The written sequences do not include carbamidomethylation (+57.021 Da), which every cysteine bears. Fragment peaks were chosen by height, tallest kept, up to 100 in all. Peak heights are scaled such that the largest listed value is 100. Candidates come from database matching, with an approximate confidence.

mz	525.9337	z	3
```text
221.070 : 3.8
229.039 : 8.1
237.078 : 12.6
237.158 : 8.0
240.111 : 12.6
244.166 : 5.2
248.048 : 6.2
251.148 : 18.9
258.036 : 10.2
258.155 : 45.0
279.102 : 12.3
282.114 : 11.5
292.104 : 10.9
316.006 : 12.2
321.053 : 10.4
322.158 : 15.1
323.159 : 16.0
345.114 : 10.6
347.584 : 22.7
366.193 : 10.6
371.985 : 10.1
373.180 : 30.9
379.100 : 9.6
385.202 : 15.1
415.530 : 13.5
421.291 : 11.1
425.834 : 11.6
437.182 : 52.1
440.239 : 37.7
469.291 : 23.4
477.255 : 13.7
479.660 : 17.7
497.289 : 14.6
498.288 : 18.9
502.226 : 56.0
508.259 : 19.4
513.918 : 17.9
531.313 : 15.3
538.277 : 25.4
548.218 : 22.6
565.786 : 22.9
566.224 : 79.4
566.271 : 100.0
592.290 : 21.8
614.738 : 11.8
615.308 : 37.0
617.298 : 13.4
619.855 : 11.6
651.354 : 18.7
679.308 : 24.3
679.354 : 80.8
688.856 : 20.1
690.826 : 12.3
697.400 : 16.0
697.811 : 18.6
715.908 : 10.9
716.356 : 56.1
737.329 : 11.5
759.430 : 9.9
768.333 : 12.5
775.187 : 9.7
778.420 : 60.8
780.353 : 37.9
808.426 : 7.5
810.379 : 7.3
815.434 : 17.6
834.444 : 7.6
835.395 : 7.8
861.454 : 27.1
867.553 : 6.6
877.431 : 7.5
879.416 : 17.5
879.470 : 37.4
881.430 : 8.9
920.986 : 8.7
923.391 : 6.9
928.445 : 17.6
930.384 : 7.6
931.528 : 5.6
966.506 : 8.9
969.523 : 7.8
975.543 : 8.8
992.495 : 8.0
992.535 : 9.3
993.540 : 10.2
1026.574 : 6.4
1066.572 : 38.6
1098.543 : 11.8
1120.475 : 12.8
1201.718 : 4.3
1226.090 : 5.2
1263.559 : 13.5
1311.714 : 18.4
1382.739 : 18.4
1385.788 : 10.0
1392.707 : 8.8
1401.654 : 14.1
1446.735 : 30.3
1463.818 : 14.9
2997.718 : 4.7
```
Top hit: EAFVHIVTLEDM[+15.9949]R
Chance of being right: 99%
Formula: C69H110N18O22S
Calculated mass: 1574.7763 Da
Precursor error: +1.9 ppm
Intensity explained: 47%
Bonds covered: 9 of 12
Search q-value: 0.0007
Fragment assignments: 566.271 b5-H2O, 679.354 b6-H2O, 566.224 y4, 778.420 b7-H2O, 716.356 y6-CH4SO, 502.226 y4-CH4SO, 437.182 y3, 258.155 y2-CH4SO, 780.353 y6, 440.239 b8-H2O 2+, 879.470 b8-H2O, 615.308 y5-CH4SO, 373.180 y3-CH4SO, 1446.735 y12, 679.308 y5, 548.218 y4-H2O, 1382.739 y12-CH4SO, 879.416 y7, 322.158 y2, 497.289 int. FVHI, 1401.654 b12, 992.495 y8

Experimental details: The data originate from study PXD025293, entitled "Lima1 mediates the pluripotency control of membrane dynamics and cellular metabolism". Material from Mus musculus was analysed. Conditions of this sample: treatment: proximity-dependent biotinylation of Lima1 interactors; extract: anti-biotin antibody enrichment of biotinylated peptides. For digestion, trypsin was used. The peptides were measured on timsTOF Pro. The software merged each recognised isotope cluster into one peak at charge 1.